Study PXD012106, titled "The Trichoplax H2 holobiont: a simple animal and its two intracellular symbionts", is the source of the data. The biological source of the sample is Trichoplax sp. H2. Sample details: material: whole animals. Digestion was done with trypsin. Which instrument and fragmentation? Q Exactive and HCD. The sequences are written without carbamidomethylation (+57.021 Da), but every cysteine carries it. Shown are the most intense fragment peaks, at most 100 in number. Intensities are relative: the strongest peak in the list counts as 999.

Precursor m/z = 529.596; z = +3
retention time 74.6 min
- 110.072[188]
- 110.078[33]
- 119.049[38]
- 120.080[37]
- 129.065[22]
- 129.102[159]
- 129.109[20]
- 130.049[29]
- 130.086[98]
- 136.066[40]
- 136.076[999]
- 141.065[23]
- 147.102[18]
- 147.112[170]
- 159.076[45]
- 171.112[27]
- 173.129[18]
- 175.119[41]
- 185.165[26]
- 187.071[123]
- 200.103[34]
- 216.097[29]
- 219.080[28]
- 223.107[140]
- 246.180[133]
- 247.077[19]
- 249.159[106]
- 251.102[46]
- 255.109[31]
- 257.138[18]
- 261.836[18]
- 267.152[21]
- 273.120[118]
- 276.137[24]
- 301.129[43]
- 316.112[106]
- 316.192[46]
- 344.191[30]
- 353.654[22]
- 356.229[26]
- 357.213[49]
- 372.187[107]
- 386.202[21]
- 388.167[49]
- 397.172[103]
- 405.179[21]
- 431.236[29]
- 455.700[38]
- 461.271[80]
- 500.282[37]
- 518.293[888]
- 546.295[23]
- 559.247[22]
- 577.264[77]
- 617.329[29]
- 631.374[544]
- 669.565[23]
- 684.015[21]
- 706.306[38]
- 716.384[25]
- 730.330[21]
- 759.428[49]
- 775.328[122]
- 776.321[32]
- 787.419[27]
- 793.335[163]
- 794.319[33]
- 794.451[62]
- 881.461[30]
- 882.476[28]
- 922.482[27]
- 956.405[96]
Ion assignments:
y(1)+ +K: 147.112
y(2)+ +V: 246.180
y(4)+ +SQ: 461.271
y(5)+ +G: 518.293
y(6)+ +I: 631.374
y(6)++: 316.192
y(8)+ +SY: 881.461
b(2)+ +M[Oxidation]K: 276.137
b(3)+ +E: 405.179
b(5)+ +TA: 577.264
b(6)+ +E: 706.306
b(6)++: 353.654
b(7)+ +S: 793.335
b(7)++: 397.172
b(8)+ +Y: 956.405
y(1)-H2O+: 129.102
y(1)-NH3+: 130.086
y(3)-H2O+: 356.229
y(3)-NH3+: 357.213
y(5)-H2O+: 500.282
b(5)-H2O+: 559.247
b(7)-H2O+: 775.328
b(7)-H2O++: 388.167
int(IG): 171.112
int(SQ): 216.097
int(SY-CO): 223.107
int(SY): 251.102
int(GSQ-H2O): 255.109
int(GSQ): 273.120
int(GSQV): 372.187
int(IGSQ): 386.202
imm Y: 136.076
Proposed peptide: M[Oxidation]KETAESYIGSQVK
Match probability: 99%
Modified residues: oxidation on M1; Chemical formula: C67H111N17O25S; Intensity explained: 74%; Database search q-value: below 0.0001; Stretches of unproven order: M1-K2, T4-A5, S11-Q12